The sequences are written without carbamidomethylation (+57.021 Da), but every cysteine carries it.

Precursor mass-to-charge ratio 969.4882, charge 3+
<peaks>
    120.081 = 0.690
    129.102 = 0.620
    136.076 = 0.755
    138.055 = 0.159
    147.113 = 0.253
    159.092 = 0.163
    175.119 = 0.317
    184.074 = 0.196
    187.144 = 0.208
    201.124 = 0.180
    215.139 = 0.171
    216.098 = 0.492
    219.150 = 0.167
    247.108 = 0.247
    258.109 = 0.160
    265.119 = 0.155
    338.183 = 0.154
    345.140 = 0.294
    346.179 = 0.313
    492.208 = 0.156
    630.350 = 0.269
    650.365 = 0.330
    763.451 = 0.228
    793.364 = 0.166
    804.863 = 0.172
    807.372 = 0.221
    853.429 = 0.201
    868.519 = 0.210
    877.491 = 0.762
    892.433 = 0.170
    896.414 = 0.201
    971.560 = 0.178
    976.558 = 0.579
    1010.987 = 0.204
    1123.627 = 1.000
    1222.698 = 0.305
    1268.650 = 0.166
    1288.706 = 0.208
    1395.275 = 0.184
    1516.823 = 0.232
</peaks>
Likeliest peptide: SQEFVDSVKSDYLDAVFVNINVVYR (99%)
Modifications: none | Elemental formula: C132H200N32O42 | Calculated monoisotopic mass: 2905.4498 Da | Precursor error: -2.4 ppm | Matched intensity: 56% | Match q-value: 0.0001 | Source protein: Vitellogenin domain-containing protein (apobb.1, A0A8C4GX89) | Location: 3708-3732 | Organism: Dicentrarchus labrax | Observed mass: 2905.443 Da | Order not shown by the fragments: S1-Q2, V5-D14, N21-V23
Fragment ions:
<peaks>
    120.081 = 0.690 [immonium F]
    129.102 = 0.620 [unassigned]
    136.076 = 0.755 [immonium Y]
    138.055 = 0.159 [unassigned]
    147.113 = 0.253 [unassigned]
    159.092 = 0.163 [unassigned]
    175.119 = 0.317 [y1]
    184.074 = 0.196 [unassigned]
    187.144 = 0.208 [unassigned]
    201.124 = 0.180 [unassigned]
    215.139 = 0.171 [unassigned]
    216.098 = 0.492 [b2]
    219.150 = 0.167 [unassigned]
    247.108 = 0.247 [unassigned]
    258.109 = 0.160 [internal-QE]
    265.119 = 0.155 [unassigned]
    338.183 = 0.154 [y2]
    345.140 = 0.294 [b3]
    346.179 = 0.313 [unassigned]
    492.208 = 0.156 [b4]
    630.350 = 0.269 [unassigned]
    650.365 = 0.330 [y5]
    763.451 = 0.228 [y6]
    793.364 = 0.166 [unassigned]
    804.863 = 0.172 [unassigned]
    807.372 = 0.221 [b14 2+]
    853.429 = 0.201 [unassigned]
    868.519 = 0.210 [unassigned]
    877.491 = 0.762 [y7]
    892.433 = 0.170 [b16 2+]
    896.414 = 0.201 [unassigned]
    971.560 = 0.178 [unassigned]
    976.558 = 0.579 [y8]
    1010.987 = 0.204 [unassigned]
    1123.627 = 1.000 [y9]
    1222.698 = 0.305 [y10]
    1268.650 = 0.166 [unassigned]
    1288.706 = 0.208 [unassigned]
    1395.275 = 0.184 [unassigned]
    1516.823 = 0.232 [unassigned]
</peaks>

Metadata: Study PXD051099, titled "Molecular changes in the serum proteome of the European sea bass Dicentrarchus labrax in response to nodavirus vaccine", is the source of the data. Sample organism: Dicentrarchus labrax. Sample details: material: blood serum. Peptides were generated by digestion with trypsin. Recorded on Orbitrap Exploris 480.